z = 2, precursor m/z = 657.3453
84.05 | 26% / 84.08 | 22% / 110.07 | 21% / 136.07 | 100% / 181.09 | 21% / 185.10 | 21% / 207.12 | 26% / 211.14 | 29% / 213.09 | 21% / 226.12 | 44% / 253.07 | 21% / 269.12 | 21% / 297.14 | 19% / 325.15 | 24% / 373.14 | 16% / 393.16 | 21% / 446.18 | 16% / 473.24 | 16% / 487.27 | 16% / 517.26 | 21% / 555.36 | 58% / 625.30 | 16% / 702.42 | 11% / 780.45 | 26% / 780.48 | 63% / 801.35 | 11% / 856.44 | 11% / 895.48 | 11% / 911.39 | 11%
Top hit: SAYPDPQPLIGR
Estimated confidence: strong, 90%
Mods: none | Chemical formula: C59H92N16O18 | Theoretical neutral mass: 1312.6776 Da | Precursor error: -1.1 ppm | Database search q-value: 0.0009 | Taxon: Klebsiella pneumoniae | Residues the ladder does not order: S1-P4, P6-Q7, P8-R12
Identified fragments: 84.05 [imm. Q-NH3]; 555.36 [y5+]; 780.48 [y7+]; 895.48 [y8+]

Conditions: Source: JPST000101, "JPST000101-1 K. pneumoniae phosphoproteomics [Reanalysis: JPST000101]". The sample derives from Klebsiella pneumoniae. Recorded for this sample: extract: phosphopeptide enrichment. The enzyme used for digestion was trypsin. Run on TripleTOF 5600.